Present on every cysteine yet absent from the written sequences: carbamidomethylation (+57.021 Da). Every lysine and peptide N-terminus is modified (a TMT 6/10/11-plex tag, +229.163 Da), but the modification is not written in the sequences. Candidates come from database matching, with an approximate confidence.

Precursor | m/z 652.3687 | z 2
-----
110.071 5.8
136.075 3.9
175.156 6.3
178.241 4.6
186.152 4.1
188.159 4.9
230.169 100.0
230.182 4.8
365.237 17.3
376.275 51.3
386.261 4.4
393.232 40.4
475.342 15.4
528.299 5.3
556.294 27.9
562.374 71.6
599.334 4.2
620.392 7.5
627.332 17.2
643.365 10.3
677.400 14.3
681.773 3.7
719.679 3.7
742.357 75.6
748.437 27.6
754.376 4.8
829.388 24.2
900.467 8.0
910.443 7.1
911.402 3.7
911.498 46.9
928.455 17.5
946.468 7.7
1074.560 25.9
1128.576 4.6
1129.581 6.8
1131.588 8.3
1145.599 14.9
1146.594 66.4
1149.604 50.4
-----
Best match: YYSDIGK (moderate)
Neutral mass: 1302.723 Da
Identified fragments: immonium Y at 136.075; cleaved tag at 230.169; a1 at 365.237; y1 at 376.275; b1 at 393.232; a2 at 528.299; b2 at 556.294; p-18^2+ at 643.365; y5 at 748.437; a6 at 900.467; b6-18 at 910.443; y6 at 911.498; b6 at 928.455

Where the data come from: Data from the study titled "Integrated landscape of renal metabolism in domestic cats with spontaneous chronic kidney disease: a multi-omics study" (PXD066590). Derived from Felis catus. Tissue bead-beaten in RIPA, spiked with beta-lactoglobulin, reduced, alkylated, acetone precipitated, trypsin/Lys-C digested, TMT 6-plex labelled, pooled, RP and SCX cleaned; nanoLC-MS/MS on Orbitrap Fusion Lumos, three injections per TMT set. Sample details: material: kidney cortex. Enzyme: trypsin. The peptides were measured on Orbitrap Fusion Lumos.